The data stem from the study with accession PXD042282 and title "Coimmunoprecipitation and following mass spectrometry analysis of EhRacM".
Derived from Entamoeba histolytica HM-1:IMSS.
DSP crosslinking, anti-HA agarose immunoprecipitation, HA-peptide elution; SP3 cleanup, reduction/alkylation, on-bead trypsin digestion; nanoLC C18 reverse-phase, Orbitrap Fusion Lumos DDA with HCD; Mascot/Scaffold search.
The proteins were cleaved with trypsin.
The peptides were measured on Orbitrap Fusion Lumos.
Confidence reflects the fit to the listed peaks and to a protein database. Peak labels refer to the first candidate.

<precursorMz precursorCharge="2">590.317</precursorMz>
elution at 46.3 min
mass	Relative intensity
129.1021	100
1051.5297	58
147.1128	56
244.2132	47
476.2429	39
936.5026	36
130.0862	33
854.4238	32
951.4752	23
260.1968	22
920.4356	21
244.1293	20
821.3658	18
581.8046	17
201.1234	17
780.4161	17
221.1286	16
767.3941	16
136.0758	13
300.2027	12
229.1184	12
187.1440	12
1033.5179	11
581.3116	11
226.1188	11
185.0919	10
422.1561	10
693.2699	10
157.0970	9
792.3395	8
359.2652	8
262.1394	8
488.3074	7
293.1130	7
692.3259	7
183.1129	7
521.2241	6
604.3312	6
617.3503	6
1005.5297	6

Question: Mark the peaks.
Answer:
- y1, 147.1128
- y2, 260.1968
- y3, 359.2652
- y4, 488.3074
- y5, 617.3503
- y6, 780.4161
- y8, 936.5026
- y9, 1051.5297
- b2, 244.1293
- b6, 692.3259
- b7, 821.3658
- b8, 920.4356
- b9, 1033.5179
- y1-H2O, 129.1021
- y1-NH3, 130.0862
- b2-H2O, 226.1188
- a9, 1005.5297
- p-H2O^2, 581.3116
- p-NH3^2, 581.8046
- GV internal, 157.0970
- EV-CO internal, 201.1234
- EV internal, 229.1184
- YE internal, 293.1130
- YEE internal, 422.1561
- VYEE internal, 521.2241
- immonium Y, 136.0758

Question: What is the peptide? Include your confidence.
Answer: KN(deam)GVYEEVLK [99%]

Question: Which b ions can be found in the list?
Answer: b2, b6, b7, b8 and b9.

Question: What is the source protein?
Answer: NADP-dependent alcohol dehydrogenase 3 (ADH3, Q24857), residues 47 to 56; it is shared, with other genes numbering 1.

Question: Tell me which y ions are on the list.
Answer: y1, y2, y3, y4, y5, y6, y8 and y9.

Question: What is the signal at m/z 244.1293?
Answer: The ion b2 gives the peak at m/z 244.1293; it corresponds to the first 2 residues (KN), charge 1+.